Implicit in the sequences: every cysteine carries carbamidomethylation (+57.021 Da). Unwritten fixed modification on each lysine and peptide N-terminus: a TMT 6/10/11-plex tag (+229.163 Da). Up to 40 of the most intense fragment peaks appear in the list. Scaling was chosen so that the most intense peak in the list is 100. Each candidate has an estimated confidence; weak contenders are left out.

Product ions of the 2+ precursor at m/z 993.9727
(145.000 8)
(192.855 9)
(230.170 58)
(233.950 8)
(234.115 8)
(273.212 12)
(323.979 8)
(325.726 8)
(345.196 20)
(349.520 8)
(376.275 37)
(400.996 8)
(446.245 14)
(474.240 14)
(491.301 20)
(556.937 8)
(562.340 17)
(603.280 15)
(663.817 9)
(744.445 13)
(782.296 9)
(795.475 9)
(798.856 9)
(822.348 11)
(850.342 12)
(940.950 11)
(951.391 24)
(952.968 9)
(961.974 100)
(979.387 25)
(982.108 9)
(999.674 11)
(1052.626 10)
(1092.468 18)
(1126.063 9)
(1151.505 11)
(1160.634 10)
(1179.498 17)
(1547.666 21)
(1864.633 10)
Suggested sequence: DEECSELSM[Oxidation]VADK - 0.99
Mass error: -1.0 ppm | Bond coverage: 10 of 12 | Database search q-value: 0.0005
Ion assignments:
(145.000 8) (?)
(192.855 9) (?)
(230.170 58) (tag ion)
(233.950 8) (?)
(234.115 8) (?)
(273.212 12) (?)
(323.979 8) (?)
(325.726 8) (?)
(345.196 20) (b1+)
(349.520 8) (?)
(376.275 37) (y1+)
(400.996 8) (?)
(446.245 14) (a2+)
(474.240 14) (b2+)
(491.301 20) (y2+)
(556.937 8) (?)
(562.340 17) (y3+)
(603.280 15) (b3+)
(663.817 9) (?)
(744.445 13) (y5-CH4SO+)
(782.296 9) (?)
(795.475 9) (?)
(798.856 9) (?)
(822.348 11) (a5+)
(850.342 12) (b5+)
(940.950 11) (?)
(951.391 24) (a6+)
(952.968 9) (?)
(961.974 100) (precursor-CH4SO++)
(979.387 25) (b6+)
(982.108 9) (?)
(999.674 11) (?)
(1052.626 10) (?)
(1092.468 18) (b7+)
(1126.063 9) (?)
(1151.505 11) (a8+)
(1160.634 10) (y9-CH4SO+)
(1179.498 17) (b8+)
(1547.666 21) (b12-CH4SO+)
(1864.633 10) (?)

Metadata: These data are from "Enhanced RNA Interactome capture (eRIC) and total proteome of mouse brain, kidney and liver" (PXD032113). Organism: Mus musculus. The peptides result from digestion with trypsin. Analysis was carried out on Orbitrap Fusion Lumos.